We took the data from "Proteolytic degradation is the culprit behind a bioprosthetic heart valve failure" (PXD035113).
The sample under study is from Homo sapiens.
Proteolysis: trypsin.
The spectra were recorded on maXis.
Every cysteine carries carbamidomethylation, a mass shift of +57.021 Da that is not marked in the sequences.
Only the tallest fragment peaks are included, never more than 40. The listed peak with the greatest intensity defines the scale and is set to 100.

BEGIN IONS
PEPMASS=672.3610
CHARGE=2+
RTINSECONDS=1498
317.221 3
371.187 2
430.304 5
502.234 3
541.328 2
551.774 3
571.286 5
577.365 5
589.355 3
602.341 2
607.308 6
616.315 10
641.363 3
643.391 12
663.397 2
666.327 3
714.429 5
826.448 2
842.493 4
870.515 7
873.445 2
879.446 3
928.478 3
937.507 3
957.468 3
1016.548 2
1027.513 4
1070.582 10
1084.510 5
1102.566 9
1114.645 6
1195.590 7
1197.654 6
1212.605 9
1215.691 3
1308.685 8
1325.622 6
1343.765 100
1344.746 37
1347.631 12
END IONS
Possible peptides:
1. IQEMQHFLGLK | very strong
Calculated mass: 1342.7067 Da | Error: +0.5 ppm | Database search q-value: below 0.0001 | From protein: Macrophage metalloelastase (MMP12, P39900) | Protein positions: 64-74 | Order not shown by the fragments: I1-Q2, L10-K11
Annotated peaks: 317.221 y3 | 430.304 y4 | 577.365 y5 | 714.429 y6 | 842.493 y7 | 1102.566 y9 | 371.187 b3 | 502.234 b4 | 1027.513 b8 | 1084.510 b9 | 1212.605 y10-H2O | 607.308 y10-NH3++